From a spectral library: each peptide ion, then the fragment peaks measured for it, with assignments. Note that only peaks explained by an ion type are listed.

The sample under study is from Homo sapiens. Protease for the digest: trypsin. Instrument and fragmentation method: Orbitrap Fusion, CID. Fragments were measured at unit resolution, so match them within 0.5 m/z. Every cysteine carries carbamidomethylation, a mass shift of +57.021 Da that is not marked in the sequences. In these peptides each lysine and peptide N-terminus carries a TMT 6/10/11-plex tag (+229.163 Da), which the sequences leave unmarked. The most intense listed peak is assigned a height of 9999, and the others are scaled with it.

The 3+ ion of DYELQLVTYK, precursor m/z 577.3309
320.71, int 271 y3 2+
376.23, int 5209 y1
377.22, int 747 y1 M+1
439.49, int 908 b5 2+
496.17, int 4436 b6 2+
538.30, int 258 y7-H2O 2+
539.37, int 5029 y2
540.37, int 856 y2 M+1
545.79, int 9999 b7 2+
571.34, int 1957 precursor-H2O 3+
587.39, int 1120 b8-H2O 2+
596.47, int 7055 b8 2+
622.44, int 342 y3-H2O
637.34, int 428 b3
640.38, int 8236 y3
641.41, int 1568 y3 M+1
669.04, int 6821 b9-H2O 2+
678.05, int 1251 b9 2+
721.45, int 292 y4-H2O
722.61, int 159 y4-H2O M+1
739.43, int 1233 y4
740.47, int 336 y4 M+1
750.34, int 282 b4
852.51, int 335 y5
878.44, int 1391 b5
879.52, int 478 b5 M+1
991.53, int 908 b6
992.44, int 194 b6 M+1
1090.59, int 260 b7
Match confidence: 99%

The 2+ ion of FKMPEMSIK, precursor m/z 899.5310
376.16, int 3495 y1
489.42, int 1449 y2
576.32, int 3112 y3
707.56, int 2989 y4
711.46, int 2372 y8 2+
734.55, int 4804 b2
836.46, int 2204 y5
865.60, int 6165 b3
890.65, int 3378 precursor-H2O 2+
915.48, int 1652 y6-H2O
933.57, int 9999 y6
1064.66, int 1653 y7
1091.77, int 1930 b5
1222.69, int 2003 b6
1309.69, int 2338 b7
1421.93, int 1959 y8
1422.91, int 3745 b8
Match confidence: 99%

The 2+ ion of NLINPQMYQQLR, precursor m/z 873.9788
316.17, int 976 a1
344.19, int 3059 b1
429.28, int 2113 a2
457.27, int 6772 b2
458.30, int 847 b2 M+1
570.39, int 4665 b3
684.50, int 7983 b4
685.53, int 1048 b4 M+1
707.35, int 803 y5
781.61, int 931 b5
838.50, int 925 y6
865.27, int 8105 precursor-H2O 2+
909.49, int 1169 b6
966.51, int 1316 y7
1040.54, int 1189 b7
1041.41, int 819 b7 M+1
1063.56, int 9438 y8
1064.55, int 1693 y8 M+1
1177.59, int 9999 y9
1178.53, int 2614 y9 M+1
1203.62, int 804 b8
1290.76, int 2575 y10
1291.81, int 1357 y10 M+1
1403.88, int 1595 y11
Match confidence: 99%